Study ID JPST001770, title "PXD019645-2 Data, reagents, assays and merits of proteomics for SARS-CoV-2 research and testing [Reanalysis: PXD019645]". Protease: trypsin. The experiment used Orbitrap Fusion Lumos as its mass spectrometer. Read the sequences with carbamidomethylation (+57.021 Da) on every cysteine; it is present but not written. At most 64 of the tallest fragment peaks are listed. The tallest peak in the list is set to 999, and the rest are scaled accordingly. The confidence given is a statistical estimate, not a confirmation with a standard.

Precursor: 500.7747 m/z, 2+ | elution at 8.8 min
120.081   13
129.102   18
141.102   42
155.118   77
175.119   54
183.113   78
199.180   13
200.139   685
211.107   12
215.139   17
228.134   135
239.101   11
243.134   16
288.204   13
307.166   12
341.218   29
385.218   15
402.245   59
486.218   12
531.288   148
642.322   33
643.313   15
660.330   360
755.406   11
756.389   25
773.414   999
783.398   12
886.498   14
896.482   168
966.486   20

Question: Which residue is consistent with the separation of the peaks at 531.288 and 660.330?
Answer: A residue mass of 129.043, that of glutamate (E), matches the observed gap of 129.042.

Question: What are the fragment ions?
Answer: y(1) +R at 175.12 | y(2) +L at 288.20 | y(3) +N at 402.25 | y(4) +E at 531.29 | y(5) +E at 660.33 | y(6) +L at 773.41 | y(7) +I at 886.50 | b(2) +NI at 228.13 | b(3) +L at 341.22 | y(3)-NH3 at 385.22 | y(5)-H2O at 642.32 | y(6)-H2O at 755.41 | y(6)-NH3 at 756.39 | b(2)-NH3 at 211.11 | a(2) at 200.14 | LE-CO internal at 215.14 | LE internal at 243.13 | LEEN internal at 486.22

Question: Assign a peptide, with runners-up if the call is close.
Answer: NILEENLR - very likely / NILEENIR - long shot

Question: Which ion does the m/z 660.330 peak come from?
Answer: m/z 660.330 represents y(5), namely the last 5 residues (EENLR), charge 1+.

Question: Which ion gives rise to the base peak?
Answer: At m/z 773.414: y(6), corresponding to the last 6 residues (LEENLR), charge 1+.

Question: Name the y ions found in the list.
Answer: y1, y2, y3, y4, y5, y6 and y7.